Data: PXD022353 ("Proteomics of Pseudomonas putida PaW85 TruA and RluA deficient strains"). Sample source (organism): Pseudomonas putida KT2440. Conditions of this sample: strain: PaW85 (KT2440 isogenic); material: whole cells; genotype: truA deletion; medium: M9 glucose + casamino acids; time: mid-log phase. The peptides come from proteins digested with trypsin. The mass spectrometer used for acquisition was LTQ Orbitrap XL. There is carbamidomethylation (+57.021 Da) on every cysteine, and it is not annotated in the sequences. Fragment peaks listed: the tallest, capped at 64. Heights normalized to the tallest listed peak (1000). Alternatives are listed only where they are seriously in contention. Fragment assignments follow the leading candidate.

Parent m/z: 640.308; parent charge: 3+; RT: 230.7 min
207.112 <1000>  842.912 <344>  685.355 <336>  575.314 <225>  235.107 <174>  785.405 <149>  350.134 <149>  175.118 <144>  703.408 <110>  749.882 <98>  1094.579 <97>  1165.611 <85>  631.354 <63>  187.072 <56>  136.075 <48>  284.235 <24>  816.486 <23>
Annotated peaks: 175.118 (y1), 575.314 (y5), 703.408 (y6), 816.486 (y7), 1094.579 (y9), 1165.611 (y10), 685.355 (y12++), 749.882 (y13++), 785.405 (y14++), 842.912 (y15++), 235.107 (b2), 350.134 (b3), 207.112 (a2), 187.072 (internal DA), 136.075 (imm. Y)
Peptide matches: {"SFDAEGFADYLKGLTER": "99%"}
Molecular formula: C86H127N21O29; Monoisotopic mass: 1917.9109 Da; Bonds covered: 10 of 16; Source protein: Enolase (eno, Q88MF9); Protein positions: 266-282; Organism: Pseudomonas putida; Order not shown by the fragments: S1-F2, G6-F7, D9-Y10, G13-E16